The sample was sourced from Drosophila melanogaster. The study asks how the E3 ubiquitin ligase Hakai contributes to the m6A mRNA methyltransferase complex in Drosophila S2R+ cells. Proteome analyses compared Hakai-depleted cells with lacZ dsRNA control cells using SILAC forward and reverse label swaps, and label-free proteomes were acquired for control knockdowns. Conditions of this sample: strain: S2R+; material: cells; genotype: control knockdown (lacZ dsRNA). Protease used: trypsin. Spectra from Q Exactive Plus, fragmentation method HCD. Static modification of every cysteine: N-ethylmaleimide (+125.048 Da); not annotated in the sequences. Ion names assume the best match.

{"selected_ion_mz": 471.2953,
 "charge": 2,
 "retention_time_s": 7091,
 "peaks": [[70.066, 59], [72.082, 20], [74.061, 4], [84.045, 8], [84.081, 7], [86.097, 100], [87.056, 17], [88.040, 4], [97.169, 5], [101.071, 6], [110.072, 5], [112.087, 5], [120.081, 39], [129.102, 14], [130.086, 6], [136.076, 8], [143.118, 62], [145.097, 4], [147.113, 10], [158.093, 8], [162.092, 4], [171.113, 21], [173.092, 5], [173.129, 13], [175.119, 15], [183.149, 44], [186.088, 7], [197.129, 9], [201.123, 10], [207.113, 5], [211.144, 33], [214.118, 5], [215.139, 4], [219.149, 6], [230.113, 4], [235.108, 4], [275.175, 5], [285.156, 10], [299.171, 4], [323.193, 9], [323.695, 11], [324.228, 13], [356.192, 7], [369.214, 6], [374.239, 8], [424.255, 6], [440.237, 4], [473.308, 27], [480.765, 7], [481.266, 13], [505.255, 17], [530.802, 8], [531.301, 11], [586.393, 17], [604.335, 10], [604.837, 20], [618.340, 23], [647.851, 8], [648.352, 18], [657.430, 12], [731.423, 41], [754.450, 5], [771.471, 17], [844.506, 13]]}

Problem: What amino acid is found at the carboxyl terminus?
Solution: K, that is, lysine.

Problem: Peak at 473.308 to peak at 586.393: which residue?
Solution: The residue matching the gap of 113.085 is leucine or isoleucine (L/I), residue mass 113.084.

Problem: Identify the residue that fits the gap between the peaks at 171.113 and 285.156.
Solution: Difference 114.043, in line with asparagine (N) (residue mass 114.043).

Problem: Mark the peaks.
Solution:
147.113	y1 +K
374.239	y3 +NI
473.308	y4 +V
586.393	y5 +I
657.430	y6 +A
771.471	y7 +N
171.113	b2 +GL
285.156	b3 +N
356.192	b4 +A
129.102	y1-H2O
130.086	y1-NH3
754.450	y7-NH3
143.118	a2
299.171	internal LNA
72.082	imm(V)
84.081	imm(K-NH3)
86.097	imm(L/I)
87.056	imm(N)

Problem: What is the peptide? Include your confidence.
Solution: GLNAIVNIK (strong)